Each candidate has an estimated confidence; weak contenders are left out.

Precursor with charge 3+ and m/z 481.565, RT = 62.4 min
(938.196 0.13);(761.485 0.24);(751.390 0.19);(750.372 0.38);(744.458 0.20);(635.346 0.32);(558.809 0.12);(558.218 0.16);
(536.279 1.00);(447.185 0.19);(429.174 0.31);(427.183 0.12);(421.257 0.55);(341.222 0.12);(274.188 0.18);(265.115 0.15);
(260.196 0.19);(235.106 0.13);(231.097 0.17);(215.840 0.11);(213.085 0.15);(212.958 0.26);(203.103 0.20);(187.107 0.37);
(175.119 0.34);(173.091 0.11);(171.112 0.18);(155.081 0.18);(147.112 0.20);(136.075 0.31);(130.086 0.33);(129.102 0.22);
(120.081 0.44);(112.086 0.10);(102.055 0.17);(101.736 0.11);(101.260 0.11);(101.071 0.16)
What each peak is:
175.119,y1+ +R
274.188,y2+ +V
421.257,y3+ +F
536.279,y4+ +D
635.346,y5+ +V
750.372,y6+ +D
447.185,b4-H2O+
102.055,a1+
265.115,a2+
155.081,internal AT-H2O
173.091,internal AT
203.103,internal TE-CO
213.085,internal TE-H2O
231.097,internal TE
235.106,internal YA
112.086,immonium R-NH3
120.081,immonium F
136.075,immonium Y
Assignment: EYATEVDVDFVR (99%)
Elemental formula: C64H95N15O23
Theoretical neutral mass: 1441.6725 Da
Share of listed intensity explained: 57%
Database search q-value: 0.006
Precursor neutral mass: 1441.673 Da

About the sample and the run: The sample is from Bos taurus. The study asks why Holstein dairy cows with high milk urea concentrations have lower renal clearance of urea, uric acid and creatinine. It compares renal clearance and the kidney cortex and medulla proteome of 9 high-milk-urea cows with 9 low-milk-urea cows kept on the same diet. Recorded for this sample: strain: German Holstein; material: kidney cortex and medulla; medium: total mixed ration, 15% crude protein. Proteins were proteolysed with trypsin. Instrument of acquisition: Q Exactive HF.